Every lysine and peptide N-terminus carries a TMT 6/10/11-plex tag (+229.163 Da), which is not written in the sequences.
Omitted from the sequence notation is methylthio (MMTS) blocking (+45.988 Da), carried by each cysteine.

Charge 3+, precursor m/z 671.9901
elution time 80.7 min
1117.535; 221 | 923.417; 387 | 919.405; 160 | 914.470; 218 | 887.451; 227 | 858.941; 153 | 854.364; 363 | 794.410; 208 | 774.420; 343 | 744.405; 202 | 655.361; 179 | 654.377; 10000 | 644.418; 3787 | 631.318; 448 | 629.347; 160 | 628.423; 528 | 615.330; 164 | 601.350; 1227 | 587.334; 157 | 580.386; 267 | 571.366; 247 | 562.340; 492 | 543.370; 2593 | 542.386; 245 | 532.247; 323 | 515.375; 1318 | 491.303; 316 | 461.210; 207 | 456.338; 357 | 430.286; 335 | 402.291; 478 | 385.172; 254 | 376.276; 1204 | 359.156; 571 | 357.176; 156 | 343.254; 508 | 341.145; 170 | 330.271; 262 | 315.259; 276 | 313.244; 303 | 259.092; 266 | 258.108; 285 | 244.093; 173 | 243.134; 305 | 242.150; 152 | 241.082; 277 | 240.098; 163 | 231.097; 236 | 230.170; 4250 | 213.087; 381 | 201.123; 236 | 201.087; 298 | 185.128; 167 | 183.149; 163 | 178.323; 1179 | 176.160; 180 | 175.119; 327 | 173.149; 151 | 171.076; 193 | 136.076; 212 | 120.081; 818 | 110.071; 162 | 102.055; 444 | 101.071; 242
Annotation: {"102.06": "imm. E", "175.12": "y_1", "230.17": "tag ion", "461.21": "y_4", "532.25": "y_5", "631.32": "y_6", "744.41": "y_7", "774.42": "b_5", "914.47": "y_9-CH4SO", "923.42": "b_6"}
Top candidate: TELSNCISM[Oxidation]LVAGNDR (prob. 0.90)
Formula: C78[13C]4H141N22[15N]O29S3; Error: -2.4 ppm; Backbone bonds with an ion: 7 of 15; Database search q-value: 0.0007; Source protein: E3 ubiquitin-protein ligase TRIM63 (Trim63, Q38HM4); Measured neutral mass: 2012.948 Da

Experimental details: Species of origin: Mus musculus. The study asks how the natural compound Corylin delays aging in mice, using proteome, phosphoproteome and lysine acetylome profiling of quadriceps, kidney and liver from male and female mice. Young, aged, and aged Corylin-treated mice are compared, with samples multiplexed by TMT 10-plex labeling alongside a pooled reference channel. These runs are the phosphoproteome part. Recorded for this sample: strain: C57BL/6J; material: quadriceps muscle; extract: TiO2 phosphopeptide enrichment (acetyl-lysine flow-through); sex: female; mixed groups: young, aged, aged + Corylin, pooled reference. Enzyme: trypsin. MS instrument: Orbitrap Fusion Lumos.